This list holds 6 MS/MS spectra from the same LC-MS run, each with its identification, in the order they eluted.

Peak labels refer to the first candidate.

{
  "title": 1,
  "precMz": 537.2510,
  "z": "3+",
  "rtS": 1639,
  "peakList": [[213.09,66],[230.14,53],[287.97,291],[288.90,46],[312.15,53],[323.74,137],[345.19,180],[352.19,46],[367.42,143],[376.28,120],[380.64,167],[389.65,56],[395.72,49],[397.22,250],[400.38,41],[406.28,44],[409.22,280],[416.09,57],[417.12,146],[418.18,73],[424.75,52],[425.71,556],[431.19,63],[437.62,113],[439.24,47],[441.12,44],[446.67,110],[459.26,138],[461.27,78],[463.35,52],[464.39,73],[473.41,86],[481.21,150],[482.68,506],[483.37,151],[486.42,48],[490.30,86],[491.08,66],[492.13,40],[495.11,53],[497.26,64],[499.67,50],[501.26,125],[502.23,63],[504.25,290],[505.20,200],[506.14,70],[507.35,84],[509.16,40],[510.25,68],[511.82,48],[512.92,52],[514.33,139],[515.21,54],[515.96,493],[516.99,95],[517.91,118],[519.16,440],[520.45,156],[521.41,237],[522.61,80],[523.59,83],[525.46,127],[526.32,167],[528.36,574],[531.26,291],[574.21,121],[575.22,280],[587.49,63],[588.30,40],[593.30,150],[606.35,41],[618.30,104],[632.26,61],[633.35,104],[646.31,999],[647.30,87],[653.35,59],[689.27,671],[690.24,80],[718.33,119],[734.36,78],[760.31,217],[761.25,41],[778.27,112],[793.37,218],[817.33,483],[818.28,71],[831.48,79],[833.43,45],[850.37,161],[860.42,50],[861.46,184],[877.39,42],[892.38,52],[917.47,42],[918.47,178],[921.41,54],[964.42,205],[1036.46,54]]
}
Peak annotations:
mz,ion
312.15,y2 +HR
459.26,y3 +F
230.14,y3 2+
574.21,y4 +D
689.27,y5 +N[Deamidated]
760.31,y6 +A
380.64,y6 2+
817.33,y7 +G
409.22,y7 2+
964.42,y8 +F
482.68,y8 2+
504.25,b2 +[TMT6plex]-C[Carbamidomethyl]N
575.22,b3 +A
646.31,b4 +A
793.37,b5 +F
850.37,b6 +G
425.71,b6 2+
921.41,b7 +A
461.27,b7 2+
1036.46,b8 +N[Deamidated]
519.16,b8 2+
718.33,b11 2+ +DFH
618.30,a4
531.26,prec-H2O 3+
647.30,b4 M+1
690.24,y5 M+1
761.25,y6 M+1
818.28,y7 M+1
Ranking:
#1 [TMT6plex]-C[Carbamidomethyl]NAAFGAN[Deamidated]DFHR 99%

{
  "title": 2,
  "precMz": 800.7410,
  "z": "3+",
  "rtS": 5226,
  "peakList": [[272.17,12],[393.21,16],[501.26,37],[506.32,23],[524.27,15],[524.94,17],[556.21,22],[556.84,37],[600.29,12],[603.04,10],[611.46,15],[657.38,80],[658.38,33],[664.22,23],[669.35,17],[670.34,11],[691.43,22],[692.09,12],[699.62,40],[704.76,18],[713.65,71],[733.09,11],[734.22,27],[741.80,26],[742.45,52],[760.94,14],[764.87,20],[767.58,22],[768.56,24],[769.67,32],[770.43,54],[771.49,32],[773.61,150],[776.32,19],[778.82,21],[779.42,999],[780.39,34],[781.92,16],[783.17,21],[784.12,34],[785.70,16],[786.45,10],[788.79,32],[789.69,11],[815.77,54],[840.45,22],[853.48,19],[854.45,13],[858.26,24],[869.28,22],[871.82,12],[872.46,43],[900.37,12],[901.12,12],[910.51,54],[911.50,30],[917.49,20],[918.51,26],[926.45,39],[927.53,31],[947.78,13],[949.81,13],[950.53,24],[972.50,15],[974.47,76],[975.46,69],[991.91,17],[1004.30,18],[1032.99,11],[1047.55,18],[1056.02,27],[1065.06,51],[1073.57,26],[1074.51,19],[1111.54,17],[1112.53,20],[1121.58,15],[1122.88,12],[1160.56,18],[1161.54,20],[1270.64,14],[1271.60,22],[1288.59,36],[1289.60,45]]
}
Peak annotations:
mz,ion
501.26,y4
657.38,y6 +GV
770.43,y7 +I
917.49,y8 +M[Oxidation]
974.47,y9 +G
1111.54,y10 +H
556.21,y10 2+
506.32,b2 +[TMT6plex]-YL
926.45,b6
1073.57,b7 +F
1288.59,b9 +SQ
741.80,b11 2+ +HG
1271.60,b9-NH3
658.38,y6 M+1
771.49,y7 M+1
1074.51,b7 M+1
Ranking:
#1 [TMT6plex]-YLYEAGFSQHGM[Oxidation]IGVTQPR selected as M+1 95%

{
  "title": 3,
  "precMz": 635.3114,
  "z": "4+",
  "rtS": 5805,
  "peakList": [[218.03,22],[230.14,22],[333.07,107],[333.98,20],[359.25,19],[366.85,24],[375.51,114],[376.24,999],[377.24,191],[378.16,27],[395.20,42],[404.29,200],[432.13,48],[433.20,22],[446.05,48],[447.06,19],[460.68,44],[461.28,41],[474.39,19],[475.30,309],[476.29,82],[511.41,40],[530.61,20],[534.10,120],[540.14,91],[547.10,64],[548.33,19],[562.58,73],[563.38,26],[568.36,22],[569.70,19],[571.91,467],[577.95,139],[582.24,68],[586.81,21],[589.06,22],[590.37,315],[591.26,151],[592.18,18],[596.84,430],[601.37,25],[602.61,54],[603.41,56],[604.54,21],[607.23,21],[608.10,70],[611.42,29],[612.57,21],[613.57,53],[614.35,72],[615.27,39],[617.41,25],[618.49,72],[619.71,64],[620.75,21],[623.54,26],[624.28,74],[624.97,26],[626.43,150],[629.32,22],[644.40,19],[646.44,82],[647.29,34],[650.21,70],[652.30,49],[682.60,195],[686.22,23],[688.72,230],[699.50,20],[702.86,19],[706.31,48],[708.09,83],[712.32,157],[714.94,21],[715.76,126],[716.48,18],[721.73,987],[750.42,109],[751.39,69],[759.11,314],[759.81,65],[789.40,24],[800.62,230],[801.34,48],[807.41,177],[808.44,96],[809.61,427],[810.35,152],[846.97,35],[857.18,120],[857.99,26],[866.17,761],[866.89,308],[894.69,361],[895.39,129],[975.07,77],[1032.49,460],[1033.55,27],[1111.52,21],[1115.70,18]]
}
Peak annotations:
mz,ion
376.24,y1 +K[TMT6plex]
475.30,y2 +V
590.37,y3 +D
750.42,y4 +C[Carbamidomethyl]
807.41,y5 +G
404.29,y5 2+
1032.49,y16 2+
688.72,y16 3+
646.44,b8 2+
759.11,b11 2+ +PGA
809.61,b12 2+ +T
866.17,b13 2+ +I
894.69,b14 2+ +G
789.40,y5-H2O
800.62,b12-H2O 2+
857.18,b13-H2O 2+
377.24,y1 M+1
476.29,y2 M+1
591.26,y3 M+1
808.44,y5 M+1
Ranking:
#1 [TMT6plex]-LMC[Carbamidomethyl]SLC[Carbamidomethyl]HC[Carbamidomethyl]PGATIGC[Carbamidomethyl]DVK[TMT6plex] selected as M+1 99%

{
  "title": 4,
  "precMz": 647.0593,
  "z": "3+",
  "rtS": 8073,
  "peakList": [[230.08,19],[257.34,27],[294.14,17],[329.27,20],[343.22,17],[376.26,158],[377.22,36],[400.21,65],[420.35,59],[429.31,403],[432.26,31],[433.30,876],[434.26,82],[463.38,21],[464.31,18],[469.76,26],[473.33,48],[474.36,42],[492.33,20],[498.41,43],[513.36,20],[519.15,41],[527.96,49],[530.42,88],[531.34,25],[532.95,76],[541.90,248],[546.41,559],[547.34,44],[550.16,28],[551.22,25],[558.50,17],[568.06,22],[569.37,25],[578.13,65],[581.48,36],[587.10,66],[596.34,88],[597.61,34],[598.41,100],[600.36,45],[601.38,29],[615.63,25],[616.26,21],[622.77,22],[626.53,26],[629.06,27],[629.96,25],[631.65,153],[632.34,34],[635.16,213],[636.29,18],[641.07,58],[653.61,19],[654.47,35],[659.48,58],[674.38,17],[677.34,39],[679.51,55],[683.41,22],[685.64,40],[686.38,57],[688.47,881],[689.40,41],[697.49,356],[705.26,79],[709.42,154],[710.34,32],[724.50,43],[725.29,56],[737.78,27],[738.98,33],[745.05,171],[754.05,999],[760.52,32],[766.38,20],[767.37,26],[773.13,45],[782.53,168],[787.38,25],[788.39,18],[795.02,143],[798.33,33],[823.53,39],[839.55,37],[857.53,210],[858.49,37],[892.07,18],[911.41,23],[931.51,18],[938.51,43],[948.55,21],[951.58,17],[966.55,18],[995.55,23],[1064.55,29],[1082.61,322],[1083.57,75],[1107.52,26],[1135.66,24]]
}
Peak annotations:
mz,ion
376.26,y1 +K[TMT6plex]
433.30,y2 +G
546.41,y3 +L
659.48,y4 +I
760.52,y5 +T
857.53,y6 +P
429.31,y6 2+
400.21,b2 +[TMT6plex]-VA
596.34,b4 +PV
709.42,b5 +I
823.53,b6 +N
938.51,b7 +N[Deamidated]
469.76,b7 2+
995.55,b8 +G
1082.61,b9 +S
541.90,b9 2+
697.49,b12 2+ +PTI
754.05,b13 2+ +L
782.53,b14 2+ +G
839.55,y6-H2O
1064.55,b9-H2O
688.47,b12-H2O 2+
745.05,b13-H2O 2+
377.22,y1 M+1
434.26,y2 M+1
547.34,y3 M+1
710.34,b5 M+1
858.49,y6 M+1
1083.57,b9 M+1
Ranking:
#1 [TMT6plex]-VAPVINN[Deamidated]GSPTILGK[TMT6plex] 95%

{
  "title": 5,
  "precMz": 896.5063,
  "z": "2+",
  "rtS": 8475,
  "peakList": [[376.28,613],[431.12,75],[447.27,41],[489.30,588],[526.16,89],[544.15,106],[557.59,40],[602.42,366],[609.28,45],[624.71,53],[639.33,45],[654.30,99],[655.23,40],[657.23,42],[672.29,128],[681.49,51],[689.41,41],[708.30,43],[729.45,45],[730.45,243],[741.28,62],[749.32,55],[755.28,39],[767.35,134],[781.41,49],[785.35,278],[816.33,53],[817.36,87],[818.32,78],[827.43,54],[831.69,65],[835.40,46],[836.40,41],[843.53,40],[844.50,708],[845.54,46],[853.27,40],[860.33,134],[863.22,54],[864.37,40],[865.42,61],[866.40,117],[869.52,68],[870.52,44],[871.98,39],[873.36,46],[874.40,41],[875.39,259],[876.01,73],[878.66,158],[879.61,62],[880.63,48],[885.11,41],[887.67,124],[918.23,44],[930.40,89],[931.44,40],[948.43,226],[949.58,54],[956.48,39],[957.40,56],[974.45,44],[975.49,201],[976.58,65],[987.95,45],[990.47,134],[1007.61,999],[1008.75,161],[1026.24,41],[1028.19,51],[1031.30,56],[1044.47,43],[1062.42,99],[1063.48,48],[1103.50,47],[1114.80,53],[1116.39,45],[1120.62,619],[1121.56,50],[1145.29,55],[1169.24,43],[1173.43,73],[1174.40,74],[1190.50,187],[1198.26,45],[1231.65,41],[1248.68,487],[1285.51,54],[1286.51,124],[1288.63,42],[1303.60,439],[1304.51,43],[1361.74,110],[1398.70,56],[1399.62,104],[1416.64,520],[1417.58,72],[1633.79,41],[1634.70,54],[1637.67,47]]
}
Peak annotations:
mz,ion
376.28,y1 +K[TMT6plex]
489.30,y2 +I
602.42,y3 +I
730.45,y4 +Q
844.50,y5 +N
1007.61,y6 +Y
1120.62,y7 +L
1248.68,y8 +Q
1361.74,y9 +L
781.41,y11 2+ +EA
431.12,b4
544.15,b5 +L
672.29,b6 +Q
785.35,b7 +L
948.43,b8 +Y
1062.42,b9 +N
1190.50,b10 +Q
1303.60,b11 +I
1416.64,b12 +I
827.43,y5-NH3
990.47,y6-NH3
1231.65,y8-NH3
526.16,b5-H2O
654.30,b6-H2O
767.35,b7-H2O
930.40,b8-H2O
1044.47,b9-H2O
1173.43,b10-NH3
1285.51,b11-H2O
1286.51,b11-NH3
1398.70,b12-H2O
1399.62,b12-NH3
887.67,prec-H2O 2+
845.54,y5 M+1
949.58,b8 M+1
1008.75,y6 M+1
1063.48,b9 M+1
1121.56,y7 M+1
1304.51,b11 M+1
1417.58,b12 M+1
Ranking:
#1 TEEALQLYNQIIK[TMT6plex] 99%

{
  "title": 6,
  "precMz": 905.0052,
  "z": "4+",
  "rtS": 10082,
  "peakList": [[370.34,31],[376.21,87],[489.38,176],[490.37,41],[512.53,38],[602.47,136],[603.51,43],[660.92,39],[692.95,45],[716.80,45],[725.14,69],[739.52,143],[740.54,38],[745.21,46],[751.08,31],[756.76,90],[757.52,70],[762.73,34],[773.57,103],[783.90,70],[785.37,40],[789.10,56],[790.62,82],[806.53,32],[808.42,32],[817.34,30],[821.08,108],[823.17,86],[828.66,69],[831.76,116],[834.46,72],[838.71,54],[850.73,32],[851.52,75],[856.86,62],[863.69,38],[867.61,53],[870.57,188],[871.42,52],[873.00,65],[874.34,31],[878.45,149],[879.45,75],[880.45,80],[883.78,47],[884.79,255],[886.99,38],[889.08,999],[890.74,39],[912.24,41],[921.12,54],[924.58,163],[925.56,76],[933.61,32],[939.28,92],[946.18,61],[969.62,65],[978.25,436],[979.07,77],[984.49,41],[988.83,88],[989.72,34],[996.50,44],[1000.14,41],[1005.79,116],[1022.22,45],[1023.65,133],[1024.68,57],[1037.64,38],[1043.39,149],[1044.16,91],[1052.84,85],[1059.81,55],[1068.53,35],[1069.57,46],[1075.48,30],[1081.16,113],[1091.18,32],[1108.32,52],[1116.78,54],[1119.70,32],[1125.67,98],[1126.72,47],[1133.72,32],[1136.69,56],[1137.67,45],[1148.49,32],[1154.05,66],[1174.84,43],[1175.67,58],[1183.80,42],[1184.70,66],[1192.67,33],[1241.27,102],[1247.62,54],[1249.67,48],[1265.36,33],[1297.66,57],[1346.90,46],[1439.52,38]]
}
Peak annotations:
mz,ion
376.21,y1 +K[TMT6plex]
489.38,y2 +L
602.47,y3 +I
739.52,y4 +H
867.61,y5 +Q
924.58,y6 +G
1023.65,y7 +V
1136.69,y8 +I
831.76,y13 2+
939.28,y15 2+ +TN
988.83,y16 2+ +V
1052.84,y17 2+ +Q
1116.78,y18 2+ +Q
790.62,y19 3+ +H
834.46,b6
933.61,b7 +V
1133.72,b9 +SI
1247.62,b10 +N
821.08,b13 2+ +HQQ
870.57,b14 2+ +V
921.12,b15 2+ +T
978.25,b16 2+ +N
1091.18,b18 2+ +PE
1119.70,y8-NH3
1125.67,b19-H2O 2+
1005.79,b26 3+ or y7-H2O
603.51,y3 M+1
740.54,y4 M+1
925.56,y6 M+1
1024.68,y7 M+1
1137.67,y8 M+1
Ranking:
#1 [TMT6plex]-M[Oxidation]ITEGGVSINHQQVTNPESVLIVGQHILK[TMT6plex] selected as M+1 95%

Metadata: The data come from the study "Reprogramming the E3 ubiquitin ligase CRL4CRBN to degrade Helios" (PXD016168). Material from Homo sapiens was analysed. Digestion enzyme: trypsin. The fragmentation method was CID, and the measurements were made on Orbitrap Fusion Lumos. Fragment tolerance: 0.5 m/z.